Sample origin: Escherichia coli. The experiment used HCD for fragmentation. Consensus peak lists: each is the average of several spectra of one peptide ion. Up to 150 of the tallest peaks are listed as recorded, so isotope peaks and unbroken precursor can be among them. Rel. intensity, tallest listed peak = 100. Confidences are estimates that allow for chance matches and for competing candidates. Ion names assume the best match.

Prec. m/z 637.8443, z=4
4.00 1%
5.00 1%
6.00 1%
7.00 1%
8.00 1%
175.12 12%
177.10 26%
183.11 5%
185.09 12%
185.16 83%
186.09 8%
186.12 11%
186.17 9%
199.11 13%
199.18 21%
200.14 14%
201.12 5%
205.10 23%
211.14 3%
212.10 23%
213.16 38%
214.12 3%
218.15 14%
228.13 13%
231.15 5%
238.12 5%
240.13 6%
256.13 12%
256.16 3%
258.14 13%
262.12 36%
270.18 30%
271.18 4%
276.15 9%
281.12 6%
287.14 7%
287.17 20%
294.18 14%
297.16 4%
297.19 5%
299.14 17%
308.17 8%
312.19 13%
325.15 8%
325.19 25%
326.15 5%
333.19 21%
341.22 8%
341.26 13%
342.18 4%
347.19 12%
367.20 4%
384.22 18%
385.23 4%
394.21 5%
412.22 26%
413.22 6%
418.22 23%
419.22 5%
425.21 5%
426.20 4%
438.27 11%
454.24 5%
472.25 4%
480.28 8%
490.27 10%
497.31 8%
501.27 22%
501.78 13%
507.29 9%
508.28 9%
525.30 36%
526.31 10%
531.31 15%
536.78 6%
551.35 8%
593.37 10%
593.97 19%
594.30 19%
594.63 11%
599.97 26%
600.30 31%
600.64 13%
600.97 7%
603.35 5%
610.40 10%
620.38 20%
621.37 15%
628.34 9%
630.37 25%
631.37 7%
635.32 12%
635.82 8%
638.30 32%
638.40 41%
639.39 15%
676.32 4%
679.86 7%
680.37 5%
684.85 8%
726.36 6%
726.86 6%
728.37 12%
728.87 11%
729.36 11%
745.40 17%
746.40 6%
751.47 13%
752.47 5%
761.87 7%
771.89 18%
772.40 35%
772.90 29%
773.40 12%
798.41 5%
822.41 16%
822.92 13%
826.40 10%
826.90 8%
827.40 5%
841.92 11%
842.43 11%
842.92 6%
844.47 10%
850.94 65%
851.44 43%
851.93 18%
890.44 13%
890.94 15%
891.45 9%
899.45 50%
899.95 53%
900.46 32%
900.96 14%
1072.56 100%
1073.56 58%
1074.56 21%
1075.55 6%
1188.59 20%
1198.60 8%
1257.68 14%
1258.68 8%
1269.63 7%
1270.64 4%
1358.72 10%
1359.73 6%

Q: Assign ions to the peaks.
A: 276.15 is y2; 347.19 is y3; 1198.60 is y10; 1269.63 is y11; 635.32 is y11++; 684.85 is y12++; 728.37 is y13++; 771.89 is y14++; 822.41 is y15++; 899.45 is y17++; 599.97 is y17+++; 185.09 is b2; 299.14 is b3; 412.22 is b4; 525.30 is b5; 751.47 is b7; 258.14 is y2-H2O; 841.92 is y16-H2O++; 890.44 is y17-H2O++; 281.12 is b3-H2O; 394.21 is b4-H2O; 507.29 is b5-H2O; 508.28 is b5-NH3; 620.38 is b6-H2O; 384.22 is a4; 497.31 is a5; 238.12 is internal PGT-H2O; 256.13 is internal PGT; 308.17 is internal VAH; 325.19 is internal PNI; 341.22 is internal NIL; 438.27 is internal PNIL; 551.35 is internal PNILL; 385.23 is a4 iso1; 413.22 is b4 iso1; 526.31 is b5 iso1; 600.30 is y17+++ iso1; 600.64 is y17+++ iso2; 600.97 is y17+++ iso3; 635.82 is y11++ iso1; 728.87 is y13++ iso1; 729.36 is y13++ iso2; 752.47 is b7 iso1; 822.92 is y15++ iso1; 842.43 is y16-H2O++ iso1; 842.92 is y16-H2O++ iso2; 890.94 is y17-H2O++ iso1; 891.45 is y17-H2O++ iso2; 899.95 is y17++ iso1; 900.46 is y17++ iso2; 900.96 is y17++ iso3; 1270.64 is y11 iso1

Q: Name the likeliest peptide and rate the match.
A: SPNILLIPGTSSVAHLRENMAAEK
P(correct): 0.99

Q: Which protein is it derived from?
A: Pyridoxine 4-dehydrogenase (pdxI, P25906), residues 246 to 269.

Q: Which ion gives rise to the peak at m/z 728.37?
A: Peak m/z 728.37 -> y13++: the last 13 residues (SVAHLRENMAAEK), charge 2+.